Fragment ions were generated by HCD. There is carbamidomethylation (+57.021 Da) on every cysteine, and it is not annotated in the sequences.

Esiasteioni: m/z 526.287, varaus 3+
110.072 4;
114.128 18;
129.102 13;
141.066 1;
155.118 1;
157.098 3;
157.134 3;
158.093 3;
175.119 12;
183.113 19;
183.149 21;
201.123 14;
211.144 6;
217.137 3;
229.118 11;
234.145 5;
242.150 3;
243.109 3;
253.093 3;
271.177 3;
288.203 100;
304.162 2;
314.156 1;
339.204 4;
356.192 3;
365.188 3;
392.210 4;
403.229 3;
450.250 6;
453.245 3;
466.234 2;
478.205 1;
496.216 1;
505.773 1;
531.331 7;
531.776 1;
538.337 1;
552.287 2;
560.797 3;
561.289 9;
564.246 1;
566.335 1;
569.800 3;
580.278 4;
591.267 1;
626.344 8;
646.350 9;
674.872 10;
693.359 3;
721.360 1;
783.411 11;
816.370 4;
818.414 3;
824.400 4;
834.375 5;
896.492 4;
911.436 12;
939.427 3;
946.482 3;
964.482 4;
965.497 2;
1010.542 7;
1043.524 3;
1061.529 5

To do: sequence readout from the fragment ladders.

Precursor (3+) at m/z 526.287: neutral mass 1575.839 Da.

We read the y series from the C-terminus, starting from water plus a proton (19.018):
y1 175.119: +156.101 = R
y2 288.203: +113.084 = L/I
y3 403.229: +115.026 = D
y4 531.331: +128.102 = K
y5 646.350: +115.019 = D
y6 783.411: +137.061 = H
y7 896.492: +113.081 = L/I
y8 1010.542: +114.050 = N
Remainder from the last y ion to MH+: 566.30 = a gap, left open

The steps fix [566.30]NLHDKDLR, where a mass stands for residues that they leave open. Mass does not tell L from I, so L stands for either.

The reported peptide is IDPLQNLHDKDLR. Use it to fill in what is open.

Gap 566.30 -> IDPLQ (566.306)
Its calculated mass is 1575.837 Da, and the precursor gives 1575.839.

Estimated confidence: very high
Fragment ions:
ion	m/z
y2	288.20
int PL-CO	183.15
a2	201.12
y1	175.12
b2	229.12
y6	783.41
y11++	674.87
y5	646.35
y9-NH3++	561.29
y10++	626.34
y4	531.33
y8	1010.54
int PL	211.14
y11+++	450.25
int PLQ	339.20
Imm-H	110.07
y6++	392.21
y7	896.49
int PLQN	453.25
y2-NH3	271.18
y9-H2O++	560.80
b12-NH3++	693.36
y9++	569.80
y1-NH3	158.09
int LQN	356.19
int HD	253.09
int LQ	242.15
int QN	243.11
y3	403.23
int HDKD	496.22
y8++	505.77